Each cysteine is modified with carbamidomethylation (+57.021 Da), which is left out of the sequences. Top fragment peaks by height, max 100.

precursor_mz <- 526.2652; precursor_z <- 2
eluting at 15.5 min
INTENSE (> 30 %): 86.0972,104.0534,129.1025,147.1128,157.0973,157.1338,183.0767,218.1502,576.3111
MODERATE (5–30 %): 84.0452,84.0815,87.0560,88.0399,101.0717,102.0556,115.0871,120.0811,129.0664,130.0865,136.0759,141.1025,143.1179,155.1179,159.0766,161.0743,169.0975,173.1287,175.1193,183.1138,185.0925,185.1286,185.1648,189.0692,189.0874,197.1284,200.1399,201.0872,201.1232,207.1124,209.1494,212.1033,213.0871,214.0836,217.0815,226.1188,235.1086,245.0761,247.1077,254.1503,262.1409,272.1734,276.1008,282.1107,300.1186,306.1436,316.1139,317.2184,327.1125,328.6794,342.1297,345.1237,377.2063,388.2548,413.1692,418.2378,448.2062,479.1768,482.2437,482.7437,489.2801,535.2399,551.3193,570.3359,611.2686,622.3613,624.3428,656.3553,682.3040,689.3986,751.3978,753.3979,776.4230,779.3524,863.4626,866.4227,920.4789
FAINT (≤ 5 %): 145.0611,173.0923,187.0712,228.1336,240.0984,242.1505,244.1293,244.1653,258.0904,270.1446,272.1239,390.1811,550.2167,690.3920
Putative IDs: {"MGSSLSAATAR": "99%"}
Theoretical neutral mass: 1050.5128 Da | Precursor mass error: +2.9 ppm | Share of listed intensity explained: 28% | Backbone bonds with an ion: 8 of 10 | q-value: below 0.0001 | Organism: Felis catus | Order not shown by the fragments: A8-A10
Interpreted peaks: imm L/I 86.0972, imm M 104.0534, a2 161.0743, y1 175.1193, b2 189.0692, AAT-H2O internal 226.1188, AAT internal 244.1293, b3-H2O 258.0904, b3 276.1008, b4-H2O 345.1237, y4 418.2378, y5 489.2801, y6 576.3111, y7 689.3986, y8 776.4230, y9 863.4626, y10 920.4789
Probable co-eluting peptide: SPDEAYAVAK [z=2] - y1 147.1128, b2 185.0925, y2 218.1502, b3 300.1186, y3 317.2184, y4 388.2548, y5 551.3193, y7 751.3978, y8 866.4227

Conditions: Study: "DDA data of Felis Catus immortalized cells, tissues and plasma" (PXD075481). Organism: Felis catus. Recorded for this sample: material: brain tissue; health: healthy. Protease: trypsin. Instrument: Q Exactive HF (fragmentation by HCD).